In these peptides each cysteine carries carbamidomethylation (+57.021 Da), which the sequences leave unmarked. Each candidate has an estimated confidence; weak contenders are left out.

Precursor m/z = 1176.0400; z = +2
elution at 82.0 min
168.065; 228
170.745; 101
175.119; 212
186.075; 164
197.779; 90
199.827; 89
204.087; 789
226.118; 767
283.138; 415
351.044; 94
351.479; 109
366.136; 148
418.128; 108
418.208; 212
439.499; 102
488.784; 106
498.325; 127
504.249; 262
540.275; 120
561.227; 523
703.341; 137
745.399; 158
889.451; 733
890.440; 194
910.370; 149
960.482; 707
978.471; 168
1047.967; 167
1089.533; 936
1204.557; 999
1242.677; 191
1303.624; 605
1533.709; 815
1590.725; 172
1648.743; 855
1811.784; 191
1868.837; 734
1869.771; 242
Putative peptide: SGLPQGYDTEVDEAGSQLSGGQR (0.99)
Modifications: none
Formula: C96H151N29O40
Monoisotopic mass: 2350.0673 Da
Backbone bonds with an ion: 12 of 22
Protein match: Antigen peptide transporter 1 (TAP1, Q03518)
Observed mass: 2350.065 Da
Order not shown by the fragments: S1-Q5, T9-E10, G15-S16, Q17-L18, S19-Q22
Annotation: 175.119 [y1] | 226.118 [PQ internal] | 283.138 [PQG internal] | 504.249 [y5] | 540.275 [b6] | 561.227 [PQGYD internal] | 703.341 [b7] | 745.399 [y7] | 889.451 [y9] | 960.482 [y10] | 1089.533 [y11] | 1204.557 [y12] | 1303.624 [y13] | 1533.709 [y15] | 1648.743 [y16] | 1811.784 [y17] | 1868.837 [y18]

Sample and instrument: The sample analysed here came from Homo sapiens. Cryosections lysed in urea/ammonium bicarbonate, reduced, alkylated, trypsin digested; SCX microspin fractionation with KCl step elution (0–500 mM), C18 desalting; nano-LC C18 50 cm 3 h gradient, Q Exactive top10 DDA HCD. Recorded for this sample: material: lymph node metastasis tissue; clinical group: metastatic melanoma; extract: tryptic peptides, SCX fractionated; method: nano-LC C18, Q Exactive top10 DDA; fraction: SCX fraction 40 mM KCl. The method of fragmentation was HCD.